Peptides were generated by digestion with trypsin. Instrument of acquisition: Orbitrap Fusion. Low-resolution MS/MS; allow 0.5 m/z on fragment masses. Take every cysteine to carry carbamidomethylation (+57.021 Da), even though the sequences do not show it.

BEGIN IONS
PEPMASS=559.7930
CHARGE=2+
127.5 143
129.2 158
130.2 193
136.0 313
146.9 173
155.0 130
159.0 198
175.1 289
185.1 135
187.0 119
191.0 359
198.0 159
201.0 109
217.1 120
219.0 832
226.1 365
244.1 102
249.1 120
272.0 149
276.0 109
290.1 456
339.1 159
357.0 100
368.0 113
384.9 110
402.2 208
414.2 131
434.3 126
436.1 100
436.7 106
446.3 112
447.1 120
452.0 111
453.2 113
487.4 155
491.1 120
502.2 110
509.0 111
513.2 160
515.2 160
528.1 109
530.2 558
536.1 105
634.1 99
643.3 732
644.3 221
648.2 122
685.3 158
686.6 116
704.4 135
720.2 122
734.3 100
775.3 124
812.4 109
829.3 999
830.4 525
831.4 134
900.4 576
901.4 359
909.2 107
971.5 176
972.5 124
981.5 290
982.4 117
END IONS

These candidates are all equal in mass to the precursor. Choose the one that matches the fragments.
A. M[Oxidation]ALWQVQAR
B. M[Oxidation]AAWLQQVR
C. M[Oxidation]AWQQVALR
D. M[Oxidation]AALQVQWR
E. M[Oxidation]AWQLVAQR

B: M[Oxidation]AAWLQQVR. How many b and y ions match? 4 for A, 9 for B, 5 for C, 6 for D and 4 for E.

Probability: 99%
Ions assigned: 159.0 [immonium W] | 175.1 [y1] | 191.0 [a2] | 201.0 [b2-H2O] | 219.0 [b2] | 272.0 [b3-H2O] | 290.1 [b3] | 402.2 [y3] | 513.2 [y4-NH3] | 530.2 [y4] | 643.3 [y5] | 644.3 [y5 isotope] | 812.4 [y6-NH3] | 829.3 [y6] | 830.4 [y6 isotope] | 900.4 [y7] | 901.4 [y7 isotope] | 971.5 [y8] | 972.5 [y8 isotope]